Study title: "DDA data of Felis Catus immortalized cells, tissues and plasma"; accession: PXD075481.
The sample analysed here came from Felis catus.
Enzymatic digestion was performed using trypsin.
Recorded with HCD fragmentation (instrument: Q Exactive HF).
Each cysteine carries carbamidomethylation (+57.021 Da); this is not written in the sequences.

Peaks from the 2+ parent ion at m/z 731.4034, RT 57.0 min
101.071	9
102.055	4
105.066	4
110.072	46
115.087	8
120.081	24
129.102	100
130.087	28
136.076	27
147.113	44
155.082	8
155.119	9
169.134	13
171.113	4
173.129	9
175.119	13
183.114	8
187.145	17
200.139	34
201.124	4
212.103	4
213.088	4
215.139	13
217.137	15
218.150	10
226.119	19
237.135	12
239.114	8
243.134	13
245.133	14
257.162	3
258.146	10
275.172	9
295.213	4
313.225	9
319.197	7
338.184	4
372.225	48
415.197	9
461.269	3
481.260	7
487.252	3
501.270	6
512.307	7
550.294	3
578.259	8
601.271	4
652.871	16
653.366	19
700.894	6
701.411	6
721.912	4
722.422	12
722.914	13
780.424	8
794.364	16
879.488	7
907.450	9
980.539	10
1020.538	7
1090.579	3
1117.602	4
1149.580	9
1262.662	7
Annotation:
147.113	y1
275.172	y2
372.225	y3
487.252	y4
794.364	y7
907.450	y8
1020.538	y9
1149.580	y10
1262.662	y11
200.139	b2
313.225	b3
1090.579	b10
129.102	y1-H2O
130.087	y1-NH3
257.162	y2-H2O
258.146	y2-NH3
183.114	b2-NH3
295.213	b3-H2O
101.071	imm Q
102.055	imm E
136.076	imm Y
Match: AKIELLGSYDPQK (very high)
Elemental formula: C66H108N16O21; Precursor mass error: +3.2 ppm; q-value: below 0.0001; Measured neutral mass: 1460.792 Da